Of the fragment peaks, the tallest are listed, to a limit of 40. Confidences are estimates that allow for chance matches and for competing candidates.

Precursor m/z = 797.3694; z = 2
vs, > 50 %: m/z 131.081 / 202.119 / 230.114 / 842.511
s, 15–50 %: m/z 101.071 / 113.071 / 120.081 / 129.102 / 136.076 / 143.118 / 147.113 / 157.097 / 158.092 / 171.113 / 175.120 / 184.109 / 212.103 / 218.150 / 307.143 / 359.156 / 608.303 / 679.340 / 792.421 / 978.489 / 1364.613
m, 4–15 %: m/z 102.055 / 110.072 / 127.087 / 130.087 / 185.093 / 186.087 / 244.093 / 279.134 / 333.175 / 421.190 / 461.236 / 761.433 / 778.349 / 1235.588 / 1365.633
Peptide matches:
- [Carbamidomethyl]-TAEEQGELAFQDAK	35%
- something else	65%
Neutral mass: 1592.724 Da
Matched peaks: y1 at 147.113 | y2 at 218.150 | y3 at 333.175 | y4 at 461.236 | y5 at 608.303 | y6 at 679.340 | y7 at 792.421 | y9 at 978.489 | y11 at 1235.588 | b2 at 230.114 | b3 at 359.156 | y1-H2O at 129.102 | y1-NH3 at 130.087 | b2-H2O at 212.103 | a1 at 131.081 | a2 at 202.119 | int(QG-CO) at 158.092 | int(QG) at 186.087 | int(QD) at 244.093 | Imm-Q at 101.071 | Imm-E at 102.055 | Imm-F at 120.081

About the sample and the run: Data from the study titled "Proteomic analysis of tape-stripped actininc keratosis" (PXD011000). The sample was taken from Homo sapiens. Digestion enzyme: trypsin. Mass spectrometer: Q Exactive. Fragmentation method: HCD.